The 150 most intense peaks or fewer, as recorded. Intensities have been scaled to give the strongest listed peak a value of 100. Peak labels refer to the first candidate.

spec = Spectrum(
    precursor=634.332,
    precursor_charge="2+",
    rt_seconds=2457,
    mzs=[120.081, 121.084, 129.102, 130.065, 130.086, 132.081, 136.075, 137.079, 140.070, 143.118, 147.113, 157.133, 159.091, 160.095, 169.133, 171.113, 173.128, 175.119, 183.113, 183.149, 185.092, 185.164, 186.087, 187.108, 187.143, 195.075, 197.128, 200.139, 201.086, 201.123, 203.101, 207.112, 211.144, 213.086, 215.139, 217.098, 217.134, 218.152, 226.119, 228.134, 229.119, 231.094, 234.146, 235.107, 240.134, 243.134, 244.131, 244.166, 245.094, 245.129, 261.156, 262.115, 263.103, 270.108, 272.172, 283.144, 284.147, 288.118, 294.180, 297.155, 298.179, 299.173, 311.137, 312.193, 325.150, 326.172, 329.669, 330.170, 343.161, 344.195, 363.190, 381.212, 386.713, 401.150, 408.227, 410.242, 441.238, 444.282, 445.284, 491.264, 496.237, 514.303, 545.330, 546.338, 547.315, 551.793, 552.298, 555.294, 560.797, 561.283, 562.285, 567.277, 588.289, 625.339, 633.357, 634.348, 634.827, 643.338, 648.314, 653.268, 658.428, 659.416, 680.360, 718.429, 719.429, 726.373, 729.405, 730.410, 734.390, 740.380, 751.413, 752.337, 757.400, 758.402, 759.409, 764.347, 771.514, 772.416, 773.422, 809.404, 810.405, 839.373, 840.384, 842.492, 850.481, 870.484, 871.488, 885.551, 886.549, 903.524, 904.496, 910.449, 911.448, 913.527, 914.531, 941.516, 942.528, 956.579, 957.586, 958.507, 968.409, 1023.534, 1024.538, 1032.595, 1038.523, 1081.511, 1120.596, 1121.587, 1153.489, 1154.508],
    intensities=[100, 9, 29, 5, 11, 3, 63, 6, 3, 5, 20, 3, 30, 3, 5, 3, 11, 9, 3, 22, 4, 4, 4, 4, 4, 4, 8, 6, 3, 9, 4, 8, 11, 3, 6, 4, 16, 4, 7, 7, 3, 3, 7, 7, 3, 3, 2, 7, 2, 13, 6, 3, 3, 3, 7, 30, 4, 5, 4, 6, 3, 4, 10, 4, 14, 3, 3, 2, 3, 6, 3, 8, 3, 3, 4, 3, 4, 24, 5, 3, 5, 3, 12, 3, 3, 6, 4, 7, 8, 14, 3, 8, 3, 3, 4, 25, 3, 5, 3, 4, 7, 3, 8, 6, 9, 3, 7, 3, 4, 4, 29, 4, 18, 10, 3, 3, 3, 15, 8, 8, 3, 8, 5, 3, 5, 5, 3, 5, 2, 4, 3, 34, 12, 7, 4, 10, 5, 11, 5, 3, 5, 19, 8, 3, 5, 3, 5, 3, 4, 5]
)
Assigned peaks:
- 147.11: y1 +K
- 218.15: y2 +A
- 381.21: y3 +Y
- 496.24: y4 +D
- 567.28: y5 +A
- 680.36: y6 +I
- 809.40: y7 +E
- 910.45: y8 +T
- 1023.53: y9 +L
- 1120.60: y10 +P
- 560.80: y10++
- 245.13: b2 +FP
- 772.42: b7
- 129.10: y1-H2O
- 130.09: y1-NH3
- 200.14: y2-H2O
- 201.12: y2-NH3
- 551.79: y10-H2O++
- 217.13: a2
- 294.18: int PLT-H2O
- 312.19: int PLT
- 120.08: Imm-F
- 136.08: Imm-Y
- 121.08: Imm-F isotope
- 137.08: Imm-Y isotope
- 552.30: y10-H2O++ isotope
- 773.42: b7 isotope
- 810.41: y7 isotope
- 911.45: y8 isotope
- 1024.54: y9 isotope
Rank 1: FPLTEIADYAK, probability 99%
Modified residues: none | Theoretical neutral mass: 1266.6496 Da | Intensity explained: 39% | Neutral mass: 1266.649 Da | Order taken from the database: none

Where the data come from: Enzymatic digestion was performed using trypsin. Which instrument and fragmentation? Q Exactive HF and HCD.